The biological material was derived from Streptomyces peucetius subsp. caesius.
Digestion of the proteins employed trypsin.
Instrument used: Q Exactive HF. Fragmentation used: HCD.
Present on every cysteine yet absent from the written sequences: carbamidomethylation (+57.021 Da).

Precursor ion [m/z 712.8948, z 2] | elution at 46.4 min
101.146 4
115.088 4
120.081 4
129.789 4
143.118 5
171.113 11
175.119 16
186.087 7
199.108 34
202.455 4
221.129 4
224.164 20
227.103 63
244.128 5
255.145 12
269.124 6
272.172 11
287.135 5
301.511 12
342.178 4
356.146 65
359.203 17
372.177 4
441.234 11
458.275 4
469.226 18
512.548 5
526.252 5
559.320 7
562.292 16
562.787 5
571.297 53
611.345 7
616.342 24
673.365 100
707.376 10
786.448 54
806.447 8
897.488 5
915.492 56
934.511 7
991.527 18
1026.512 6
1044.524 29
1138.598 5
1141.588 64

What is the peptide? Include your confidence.
LGLPEEIGGTVSPR 99%

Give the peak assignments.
[(673.365, "y7"), (356.146, "int. PEE"), (1141.588, "y11"), (227.103, "int. PE"), (915.492, "y9"), (786.448, "y8"), (571.297, "y11^2"), (199.108, "int. PE-28"), (1044.524, "y10"), (616.342, "y6"), (469.226, "int. LPEE"), (359.203, "y3"), (175.119, "y1"), (562.292, "y11-18^2"), (255.145, "y2-17"), (171.113, "b2"), (272.172, "y2"), (559.320, "y5"), (526.252, "int. PEEIG"), (897.488, "y9-18"), (562.787, "y11-17^2"), (143.118, "a2"), (372.177, "int. EEI"), (458.275, "y4"), (342.178, "y3-17")]